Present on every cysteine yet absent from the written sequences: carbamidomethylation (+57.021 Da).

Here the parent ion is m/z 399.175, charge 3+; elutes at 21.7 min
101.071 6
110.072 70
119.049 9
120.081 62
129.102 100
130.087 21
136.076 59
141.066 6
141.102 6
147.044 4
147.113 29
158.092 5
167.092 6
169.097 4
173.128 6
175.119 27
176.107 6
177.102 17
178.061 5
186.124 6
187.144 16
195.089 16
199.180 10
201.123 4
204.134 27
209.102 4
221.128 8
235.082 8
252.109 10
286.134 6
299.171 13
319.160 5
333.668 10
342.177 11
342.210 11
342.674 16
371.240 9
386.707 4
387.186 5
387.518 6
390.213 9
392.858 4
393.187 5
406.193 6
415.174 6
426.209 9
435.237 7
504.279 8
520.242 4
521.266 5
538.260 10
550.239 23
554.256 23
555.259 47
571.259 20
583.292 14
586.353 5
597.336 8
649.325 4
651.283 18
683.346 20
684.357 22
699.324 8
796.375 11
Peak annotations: 147.113 [y1], 204.134 [y2], 319.160 [y3], 406.193 [y4], 520.242 [y5], 415.174 [b3], 129.102 [y1-18], 130.087 [y1-17], 186.124 [y2-18], 195.089 [y4-17^2+], 252.109 [y5-17^2+], 110.072 [immonium H], 120.081 [immonium F], 136.076 [immonium Y]
Candidate sequences:
  YNHFNNSDGK [0.99]
Theoretical neutral mass: 1194.5054 Da; Backbone bonds with an ion: 6 of 9; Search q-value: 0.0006; Protein: Major facilitator superfamily domain-containing protein 6 (Mfsd6, Q8CBH5); Position in protein: 396-405; Observed mass: 1194.503 Da; Order not shown by the fragments: Y1-H3, F4-N5

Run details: Sample from Mus musculus. Sample details: genotype: wild type; material: forebrain; extract: integral membrane fraction (carbonate-extracted); time: adult. For digestion, trypsin was used.